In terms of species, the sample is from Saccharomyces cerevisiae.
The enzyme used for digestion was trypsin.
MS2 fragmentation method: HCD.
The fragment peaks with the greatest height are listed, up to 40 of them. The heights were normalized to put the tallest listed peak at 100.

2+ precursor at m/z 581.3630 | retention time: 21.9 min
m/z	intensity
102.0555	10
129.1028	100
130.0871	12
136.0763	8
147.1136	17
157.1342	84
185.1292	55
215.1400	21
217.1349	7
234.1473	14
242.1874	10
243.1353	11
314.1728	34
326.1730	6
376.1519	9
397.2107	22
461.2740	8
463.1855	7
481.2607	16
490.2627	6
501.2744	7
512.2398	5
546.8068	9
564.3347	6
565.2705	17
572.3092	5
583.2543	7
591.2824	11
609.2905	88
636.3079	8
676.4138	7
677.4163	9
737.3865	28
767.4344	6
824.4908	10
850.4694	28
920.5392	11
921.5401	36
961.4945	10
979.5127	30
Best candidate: LKPFIYRPK
Posterior probability: 90%
Not ruled out: none found
Modifications: none; Monoisotopic mass: 1160.7070 Da; Precursor error: +3.8 ppm; Taxon: Saccharomyces cerevisiae
Ion assignments:
y1-H2O 129.1028
y1-NH3 130.0871
immonium Y 136.0763
y1 147.1136
b2 242.1874
y5 676.4138
y7 920.5392